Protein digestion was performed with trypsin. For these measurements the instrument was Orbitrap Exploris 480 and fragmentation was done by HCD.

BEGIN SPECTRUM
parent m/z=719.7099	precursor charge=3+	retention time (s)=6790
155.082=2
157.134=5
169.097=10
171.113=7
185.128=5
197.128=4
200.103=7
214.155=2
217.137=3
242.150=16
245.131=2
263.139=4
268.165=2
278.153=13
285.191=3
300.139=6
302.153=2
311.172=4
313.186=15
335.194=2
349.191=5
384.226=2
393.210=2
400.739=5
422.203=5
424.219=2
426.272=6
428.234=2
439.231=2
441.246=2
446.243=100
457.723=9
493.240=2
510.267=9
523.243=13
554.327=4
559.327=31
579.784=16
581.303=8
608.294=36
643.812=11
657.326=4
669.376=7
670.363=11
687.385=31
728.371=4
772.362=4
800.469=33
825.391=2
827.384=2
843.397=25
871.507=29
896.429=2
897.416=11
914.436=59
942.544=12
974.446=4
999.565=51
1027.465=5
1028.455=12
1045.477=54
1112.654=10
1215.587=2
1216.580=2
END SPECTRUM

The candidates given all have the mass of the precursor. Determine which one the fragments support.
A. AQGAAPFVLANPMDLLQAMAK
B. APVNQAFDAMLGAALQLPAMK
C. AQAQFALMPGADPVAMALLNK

Selected: B, APVNQAFDAMLGAALQLPAMK.

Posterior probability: 0.95
Matched peaks: 278.153 y2, 349.191 y3, 446.243 y4, 559.327 y5, 687.385 y6, 800.469 y7, 400.739 y7++, 871.507 y8, 942.544 y9, 999.565 y10, 1112.654 y11, 169.097 b2, 268.165 b3, 510.267 b5, 581.303 b6, 728.371 b7, 843.397 b8, 914.436 b9, 1045.477 b10, 1215.587 b12, 428.234 y4-H2O, 670.363 y6-NH3, 493.240 b5-NH3, 825.391 b8-H2O, 896.429 b9-H2O, 897.416 b9-NH3, 1027.465 b10-H2O, 1028.455 b10-NH3, 157.134 internal AL-CO, 171.113 internal LG, 185.128 internal AL, 197.128 internal PV, 200.103 internal QA, 214.155 internal LQ-CO, 217.137 internal ML-CO, 242.150 internal LQ, 245.131 internal ML, 300.139 internal PAM, 302.153 internal MLG, 311.172 internal PVN, 313.186 internal ALQ, 384.226 internal AALQ, 426.272 internal ALQL, 439.231 internal PVNQ, 1216.580 b12 isotope